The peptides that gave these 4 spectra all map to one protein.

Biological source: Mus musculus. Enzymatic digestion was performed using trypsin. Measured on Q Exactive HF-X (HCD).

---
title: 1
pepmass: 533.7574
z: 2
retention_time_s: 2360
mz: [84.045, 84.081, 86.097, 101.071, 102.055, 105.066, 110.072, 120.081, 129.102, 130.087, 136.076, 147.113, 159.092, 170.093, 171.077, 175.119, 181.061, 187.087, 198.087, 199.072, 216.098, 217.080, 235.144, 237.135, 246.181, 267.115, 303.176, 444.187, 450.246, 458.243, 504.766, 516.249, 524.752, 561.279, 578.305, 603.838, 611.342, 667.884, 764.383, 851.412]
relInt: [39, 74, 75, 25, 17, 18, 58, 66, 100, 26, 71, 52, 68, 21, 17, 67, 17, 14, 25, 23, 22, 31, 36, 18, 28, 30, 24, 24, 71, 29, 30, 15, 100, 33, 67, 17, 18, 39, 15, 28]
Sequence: QSSWQFQR - 99%
Fragment assignments: immonium Q-NH3 = 84.045 | a1 = 101.071 | immonium F = 120.081 | immonium W = 159.092 | y1 = 175.119 | b2-H2O = 198.087 | b2-NH3 = 199.072 | b2 = 216.098 | y2 = 303.176 | y3 = 450.246 | precursor-H2O++ = 524.752 | y4-NH3 = 561.279 | y4 = 578.305 | y5 = 764.383 | y6 = 851.412

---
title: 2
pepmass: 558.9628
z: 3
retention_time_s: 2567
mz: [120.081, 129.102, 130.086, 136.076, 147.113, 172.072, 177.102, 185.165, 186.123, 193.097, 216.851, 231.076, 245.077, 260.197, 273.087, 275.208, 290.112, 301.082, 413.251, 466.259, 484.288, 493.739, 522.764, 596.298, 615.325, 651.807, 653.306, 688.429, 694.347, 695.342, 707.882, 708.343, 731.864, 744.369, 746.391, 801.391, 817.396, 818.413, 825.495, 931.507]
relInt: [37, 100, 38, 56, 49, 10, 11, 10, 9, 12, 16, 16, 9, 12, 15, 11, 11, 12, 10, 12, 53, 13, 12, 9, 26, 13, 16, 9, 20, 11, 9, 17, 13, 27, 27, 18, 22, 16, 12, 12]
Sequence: RVLDMEGKDEELIK - 99%
Fragment assignments: b2-NH3++ = 120.081 | y1-H2O = 129.102 | y1-NH3 = 130.086 | y1 = 147.113 | GK internal = 186.123 | DE internal = 245.077 | y2 = 260.197 | y8++ = 466.259 | b4 = 484.288 | b9++ = 522.764 | y10++ = 596.298 | b5 = 615.325 | b11++ = 651.807 | b12++ = 708.343 | b6 = 744.369 | y6 = 746.391 | b7 = 801.391 | y8 = 931.507

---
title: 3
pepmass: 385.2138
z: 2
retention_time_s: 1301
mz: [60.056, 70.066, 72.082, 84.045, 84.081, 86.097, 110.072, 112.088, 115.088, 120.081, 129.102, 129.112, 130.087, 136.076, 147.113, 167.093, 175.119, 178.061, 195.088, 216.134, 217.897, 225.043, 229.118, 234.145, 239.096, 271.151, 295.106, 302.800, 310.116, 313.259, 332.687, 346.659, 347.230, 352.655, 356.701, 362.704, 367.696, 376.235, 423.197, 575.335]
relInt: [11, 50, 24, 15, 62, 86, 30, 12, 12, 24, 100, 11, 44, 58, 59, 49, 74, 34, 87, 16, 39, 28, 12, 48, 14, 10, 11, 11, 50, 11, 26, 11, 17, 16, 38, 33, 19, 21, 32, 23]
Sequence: GHDLLSK - 99%
Fragment assignments: immonium K-NH3 = 84.081 | immonium L/I = 86.097 | immonium H = 110.072 | y1-H2O = 129.102 | y1-NH3 = 130.087 | y1 = 147.113 | a2 = 167.093 | b2 = 195.088 | y2-H2O = 216.134 | DL internal = 229.118 | y2 = 234.145 | b3 = 310.116 | y3 = 347.230 | y6++ = 356.701 | b4 = 423.197 | y5 = 575.335

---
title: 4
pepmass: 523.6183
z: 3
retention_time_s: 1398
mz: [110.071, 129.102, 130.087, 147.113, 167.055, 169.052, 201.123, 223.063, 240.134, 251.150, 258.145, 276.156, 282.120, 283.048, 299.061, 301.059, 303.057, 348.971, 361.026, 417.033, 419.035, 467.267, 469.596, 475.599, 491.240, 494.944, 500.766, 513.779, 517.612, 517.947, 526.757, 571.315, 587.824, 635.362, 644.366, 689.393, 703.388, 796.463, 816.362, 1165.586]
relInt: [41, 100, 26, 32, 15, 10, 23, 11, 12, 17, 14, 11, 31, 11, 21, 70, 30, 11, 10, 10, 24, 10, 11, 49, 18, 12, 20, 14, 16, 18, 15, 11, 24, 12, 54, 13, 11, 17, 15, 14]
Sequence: SGHLSREVDALKEK - 99%
Fragment assignments: immonium H = 110.071 | y1-H2O = 129.102 | y1-NH3 = 130.087 | y1 = 147.113 | y2-H2O = 258.145 | y2 = 276.156 | b3 = 282.120 | y12+++ = 475.599 | b9++ = 491.240 | precursor-H2O+++ = 517.612 | precursor-NH3+++ = 517.947 | b10++ = 526.757 | y10++ = 587.824 | y11-H2O++ = 635.362 | y11++ = 644.366 | y6 = 703.388 | b11 = 1165.586

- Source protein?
  Filamin A-interacting protein 1-like (Filip1l, Q6P6L0).

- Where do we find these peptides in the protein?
  RVLDMEGKDEELIK (376-389), GHDLLSK (576-582), SGHLSREVDALKEK (710-723), QSSWQFQR (1037-1044).

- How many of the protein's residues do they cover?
  4% (43 of 1131 residues).